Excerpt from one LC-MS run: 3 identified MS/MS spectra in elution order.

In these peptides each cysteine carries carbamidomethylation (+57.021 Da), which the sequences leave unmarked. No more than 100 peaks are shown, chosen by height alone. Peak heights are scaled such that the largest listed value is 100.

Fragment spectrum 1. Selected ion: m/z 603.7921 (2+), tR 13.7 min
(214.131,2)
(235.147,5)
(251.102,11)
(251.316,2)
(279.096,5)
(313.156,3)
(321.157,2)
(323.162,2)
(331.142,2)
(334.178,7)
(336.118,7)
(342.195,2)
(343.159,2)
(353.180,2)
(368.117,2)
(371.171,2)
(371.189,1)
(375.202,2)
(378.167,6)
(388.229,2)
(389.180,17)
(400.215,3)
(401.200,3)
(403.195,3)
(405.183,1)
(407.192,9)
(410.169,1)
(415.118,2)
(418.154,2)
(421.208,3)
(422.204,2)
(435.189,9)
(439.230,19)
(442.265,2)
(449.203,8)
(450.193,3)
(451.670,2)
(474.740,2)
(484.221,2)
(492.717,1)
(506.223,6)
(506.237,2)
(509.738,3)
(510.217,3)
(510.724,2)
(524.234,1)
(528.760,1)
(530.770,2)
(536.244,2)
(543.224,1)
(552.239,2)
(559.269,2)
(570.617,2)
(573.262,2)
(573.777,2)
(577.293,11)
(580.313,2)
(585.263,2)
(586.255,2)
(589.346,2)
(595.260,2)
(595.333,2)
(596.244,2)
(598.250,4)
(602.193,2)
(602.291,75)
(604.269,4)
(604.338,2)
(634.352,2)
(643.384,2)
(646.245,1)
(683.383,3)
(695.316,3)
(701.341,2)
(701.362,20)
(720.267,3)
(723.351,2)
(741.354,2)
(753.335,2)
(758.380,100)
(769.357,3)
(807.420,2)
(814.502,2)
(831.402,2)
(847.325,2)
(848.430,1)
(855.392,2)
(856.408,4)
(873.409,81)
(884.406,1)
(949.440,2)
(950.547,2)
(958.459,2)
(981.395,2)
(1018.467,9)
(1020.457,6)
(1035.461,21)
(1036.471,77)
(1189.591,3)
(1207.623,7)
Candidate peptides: {"AVYDGVYTYR": "firm"}
Theoretical neutral mass: 1205.5717 Da
Intensity explained: 57%
Backbone bonds with an ion: 5 of 9
Peak labels: 251.102 YD-CO internal, 279.096 YD internal, 321.157 y(2)-NH3, 334.178 b(3), 336.118 YDG internal, 378.167 VYD internal, 421.208 a(4), 422.204 y(3)-NH3, 435.189 VYDG internal, 439.230 y(3), 449.203 b(4), 506.223 b(5), 509.738 y(8)-H2O²⁺, 559.269 y(9)-H2O²⁺, 585.263 y(4)-NH3, 701.362 y(5), 741.354 y(6)-NH3, 758.380 y(6), 855.392 y(7)-H2O, 873.409 y(7), 1018.467 y(8)-H2O, 1036.471 y(8)

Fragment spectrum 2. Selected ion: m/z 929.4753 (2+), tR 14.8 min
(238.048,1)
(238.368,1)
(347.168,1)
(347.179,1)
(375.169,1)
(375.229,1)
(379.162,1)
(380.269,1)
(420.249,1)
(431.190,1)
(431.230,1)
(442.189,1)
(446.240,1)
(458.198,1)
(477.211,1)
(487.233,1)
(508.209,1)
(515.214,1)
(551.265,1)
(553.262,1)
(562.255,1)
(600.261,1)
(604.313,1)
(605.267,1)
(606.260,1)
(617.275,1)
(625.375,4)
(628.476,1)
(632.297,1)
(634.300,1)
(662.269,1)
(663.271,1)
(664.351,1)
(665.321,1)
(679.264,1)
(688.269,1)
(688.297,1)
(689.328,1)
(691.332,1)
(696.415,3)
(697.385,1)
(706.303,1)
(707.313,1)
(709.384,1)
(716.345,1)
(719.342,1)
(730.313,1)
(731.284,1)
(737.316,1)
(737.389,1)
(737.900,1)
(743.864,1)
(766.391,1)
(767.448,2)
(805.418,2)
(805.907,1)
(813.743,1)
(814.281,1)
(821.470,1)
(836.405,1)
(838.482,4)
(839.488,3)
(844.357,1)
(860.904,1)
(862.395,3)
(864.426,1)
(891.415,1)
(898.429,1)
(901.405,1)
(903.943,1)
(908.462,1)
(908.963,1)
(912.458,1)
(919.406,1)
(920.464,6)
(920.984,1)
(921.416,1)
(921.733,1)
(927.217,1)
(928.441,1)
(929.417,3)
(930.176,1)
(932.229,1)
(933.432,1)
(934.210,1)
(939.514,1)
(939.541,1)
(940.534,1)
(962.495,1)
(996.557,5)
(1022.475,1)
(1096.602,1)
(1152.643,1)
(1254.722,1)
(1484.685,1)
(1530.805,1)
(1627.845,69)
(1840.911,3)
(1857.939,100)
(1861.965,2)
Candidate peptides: {"TEPGGYTGVGTAAAHLTVR": "good"}
Theoretical neutral mass: 1856.9381 Da
Intensity explained: 77%
Backbone bonds with an ion: 12 of 18
Peak labels: 375.229 y(3), 379.162 GGYT internal, 442.189 b(5), 625.375 y(5), 688.297 b(7)-H2O, 696.415 y(6), 706.303 b(7), 737.389 y(15)²⁺, 767.448 y(7), 805.418 y(17)-H2O²⁺, 805.907 y(17)-NH3²⁺, 821.470 y(8)-NH3, 838.482 y(8), 839.488 y(8) M+1, 862.395 b(9), 891.415 a(10), 901.405 b(10)-H2O, 919.406 b(10), 920.464 parent-H2O²⁺, 939.541 y(9), 996.557 y(10), 1152.643 y(12), 1530.805 y(16), 1627.845 y(17), 1857.939 parent

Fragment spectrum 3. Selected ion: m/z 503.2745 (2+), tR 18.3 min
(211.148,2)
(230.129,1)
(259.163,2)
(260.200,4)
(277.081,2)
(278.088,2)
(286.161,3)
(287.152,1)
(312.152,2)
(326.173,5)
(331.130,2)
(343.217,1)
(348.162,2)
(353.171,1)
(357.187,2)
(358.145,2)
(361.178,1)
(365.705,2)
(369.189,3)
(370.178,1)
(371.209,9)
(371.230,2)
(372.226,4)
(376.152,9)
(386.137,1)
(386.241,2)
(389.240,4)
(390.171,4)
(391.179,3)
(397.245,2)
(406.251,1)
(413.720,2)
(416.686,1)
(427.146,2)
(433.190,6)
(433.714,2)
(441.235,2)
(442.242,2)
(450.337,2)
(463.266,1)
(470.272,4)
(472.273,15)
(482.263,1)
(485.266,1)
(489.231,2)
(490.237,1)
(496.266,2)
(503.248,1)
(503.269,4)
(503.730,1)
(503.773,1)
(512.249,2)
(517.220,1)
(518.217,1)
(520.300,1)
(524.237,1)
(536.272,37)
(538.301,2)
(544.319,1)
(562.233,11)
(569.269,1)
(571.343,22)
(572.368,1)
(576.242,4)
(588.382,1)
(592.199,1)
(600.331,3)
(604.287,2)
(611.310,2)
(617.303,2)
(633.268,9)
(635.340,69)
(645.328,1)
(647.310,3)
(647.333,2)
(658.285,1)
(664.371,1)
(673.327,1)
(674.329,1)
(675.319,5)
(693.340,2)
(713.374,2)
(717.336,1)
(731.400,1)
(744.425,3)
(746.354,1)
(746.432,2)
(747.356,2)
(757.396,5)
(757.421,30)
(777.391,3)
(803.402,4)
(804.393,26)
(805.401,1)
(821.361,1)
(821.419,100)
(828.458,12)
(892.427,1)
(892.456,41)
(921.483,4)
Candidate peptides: {"LAWVM(+15.99)ELK": "firm"}
Theoretical neutral mass: 1004.5365 Da
Intensity explained: 73%
Backbone bonds with an ion: 6 of 7
Peak labels: 260.200 y(2), 343.217 a(3), 358.145 VM(+15.99)E-H2O internal, 371.209 b(3), 371.230 y(3)-H2O, 376.152 VM(+15.99)E internal, 389.240 y(3), 390.171 M(+15.99)EL internal, 433.190 WVM(+15.99) internal, 470.272 b(4), 472.273 y(4)-CH4SO, 536.272 y(4), 562.233 WVM(+15.99)E internal, 571.343 y(5)-CH4SO, 617.303 b(5), 635.340 y(5), 746.354 b(6), 757.421 y(6)-CH4SO, 803.402 y(6)-H2O, 804.393 y(6)-NH3, 805.401 y(6)-NH3 M+1, 821.419 y(6), 828.458 y(7)-CH4SO, 892.456 y(7)

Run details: The biological material was derived from Akkermansia muciniphila ATCC BAA-835. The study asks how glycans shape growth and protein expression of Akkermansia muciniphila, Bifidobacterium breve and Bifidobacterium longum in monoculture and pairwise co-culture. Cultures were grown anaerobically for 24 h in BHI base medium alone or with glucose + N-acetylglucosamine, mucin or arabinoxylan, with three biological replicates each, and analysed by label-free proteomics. The digest was prepared with trypsin. Measured on timsTOF Pro.